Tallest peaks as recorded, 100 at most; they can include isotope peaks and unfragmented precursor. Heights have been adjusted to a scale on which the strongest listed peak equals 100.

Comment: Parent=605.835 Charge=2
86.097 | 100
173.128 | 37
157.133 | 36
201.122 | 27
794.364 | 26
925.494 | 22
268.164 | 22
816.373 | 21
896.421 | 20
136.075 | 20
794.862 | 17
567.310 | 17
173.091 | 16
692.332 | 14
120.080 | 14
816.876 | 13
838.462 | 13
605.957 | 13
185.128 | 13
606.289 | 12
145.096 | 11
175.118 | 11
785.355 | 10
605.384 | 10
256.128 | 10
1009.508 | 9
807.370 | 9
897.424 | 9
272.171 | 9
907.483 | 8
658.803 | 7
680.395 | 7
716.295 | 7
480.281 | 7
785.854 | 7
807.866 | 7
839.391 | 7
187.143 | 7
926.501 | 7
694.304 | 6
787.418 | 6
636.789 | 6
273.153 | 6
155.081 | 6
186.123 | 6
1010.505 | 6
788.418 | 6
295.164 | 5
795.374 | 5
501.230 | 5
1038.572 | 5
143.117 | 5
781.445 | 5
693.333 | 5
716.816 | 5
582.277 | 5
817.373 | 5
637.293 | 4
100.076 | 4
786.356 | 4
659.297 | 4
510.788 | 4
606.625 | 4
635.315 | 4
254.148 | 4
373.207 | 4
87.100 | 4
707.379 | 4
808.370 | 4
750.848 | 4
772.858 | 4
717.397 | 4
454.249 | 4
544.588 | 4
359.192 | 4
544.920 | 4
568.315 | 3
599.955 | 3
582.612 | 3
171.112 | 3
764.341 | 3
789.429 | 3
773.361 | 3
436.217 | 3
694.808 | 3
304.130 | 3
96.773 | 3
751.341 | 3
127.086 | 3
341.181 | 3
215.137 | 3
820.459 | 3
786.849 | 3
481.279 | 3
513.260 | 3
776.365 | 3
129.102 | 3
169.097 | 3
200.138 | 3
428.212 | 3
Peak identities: 295.164 [y2 +YL] | 480.281 [y3 +K[Carbamidomethyl]] | 567.310 [y4 +S] | 680.395 [y5 +I] | 781.445 [y6 +T] | 838.462 [y7 +G] | 925.494 [y8 +S] | 1038.572 [y9 +L] | 173.091 [b2 +AT] | 373.207 [b4 +LS] | 820.459 [y7-H2O] | 907.483 [y8-H2O] | 454.249 [y8-H2O++] | 510.788 [y9-H2O++] | 155.081 [b2-H2O] | 268.164 [b3-H2O] | 513.260 [b6-H2O] | 145.096 [a2] | 359.192 [int TLSG] | 436.217 [int SK[Carbamidomethyl]Y] | 86.097 [L/I immonium] | 136.075 [Y immonium] | 87.100 [L/I immonium isotope] | 481.279 [y3 isotope] | 568.315 [y4 isotope] | 926.501 [y8 isotope]
Assignment: ATLSGTISK[Carbamidomethyl]YL
How sure: strong, 90%
PTMs: carbamidomethylation on K9
Molecular formula: C54H91N13O18
Theoretical neutral mass: 1209.6605 Da
Intensity explained: 35%
Bonds covered: 8 of 10
Neutral mass: 1209.655 Da

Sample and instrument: Recorded for this sample: organism: Synechococcus; treatment: cyanophage infection. Proteins were digested with trypsin. Data were collected with HCD fragmentation on Q Exactive.